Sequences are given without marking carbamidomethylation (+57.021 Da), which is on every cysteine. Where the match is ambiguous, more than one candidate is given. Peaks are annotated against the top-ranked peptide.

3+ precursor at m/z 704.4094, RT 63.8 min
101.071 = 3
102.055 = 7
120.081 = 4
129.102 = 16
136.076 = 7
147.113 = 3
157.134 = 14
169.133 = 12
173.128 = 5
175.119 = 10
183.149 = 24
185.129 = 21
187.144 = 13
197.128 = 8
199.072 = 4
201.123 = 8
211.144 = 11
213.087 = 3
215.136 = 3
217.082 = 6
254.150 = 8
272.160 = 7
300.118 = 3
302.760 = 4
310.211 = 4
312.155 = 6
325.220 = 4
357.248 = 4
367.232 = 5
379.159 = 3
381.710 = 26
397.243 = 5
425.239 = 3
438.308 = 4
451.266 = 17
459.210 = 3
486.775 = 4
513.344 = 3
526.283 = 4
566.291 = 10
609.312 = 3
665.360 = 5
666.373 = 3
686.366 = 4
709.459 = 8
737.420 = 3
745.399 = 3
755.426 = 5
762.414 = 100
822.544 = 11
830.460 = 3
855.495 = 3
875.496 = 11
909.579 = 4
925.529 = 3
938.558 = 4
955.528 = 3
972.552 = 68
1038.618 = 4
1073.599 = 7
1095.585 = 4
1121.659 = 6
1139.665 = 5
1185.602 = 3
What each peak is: y6 = 762.414, y8 = 972.552, y6(2+) = 381.710, PL-CO internal = 183.149, b2 = 185.129, y3 = 451.266, a2 = 157.134, PV-CO internal = 169.133, b8 = 822.544, PL internal = 211.144, y7 = 875.496, y4 = 566.291, y1 = 175.119, b7 = 709.459, SI internal = 201.123, PV internal = 197.128, b3-H2O = 254.150, imm Y = 136.076, y9 = 1073.599, imm E = 102.055, b3 = 272.160, SE internal = 217.082, PVD internal = 312.155, b11-H2O = 1121.659, b11 = 1139.665, PVIS internal = 397.243, SI-CO internal = 173.128, b4-H2O = 367.232, y5 = 665.360, b10 = 1038.618, y8(2+) = 486.775, PVISE internal = 526.283, b9 = 909.579, IKPV internal = 438.308, SE-H2O internal = 199.072, PVI internal = 310.211, KPV internal = 325.220, y8-NH3 = 955.528, y10-NH3 = 1185.602, LPVD internal = 425.239, b5 = 513.344
First choice: IASIKPVISETPLPVDLYR [very high]
Modified residues: none
Molecular formula: C98H163N23O28
Theoretical neutral mass: 2110.2038 Da
Error: +1.2 ppm
Matched intensity: 83%
Measured neutral mass: 2110.206 Da
Order not fixed by the main ion series: I1-A2, I4-K5, P6-V7, L17-Y18

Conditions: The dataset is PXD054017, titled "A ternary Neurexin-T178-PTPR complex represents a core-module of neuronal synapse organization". Species listed for the study: Mus musculus and Rattus norvegicus. Enzyme used for proteolysis: trypsin.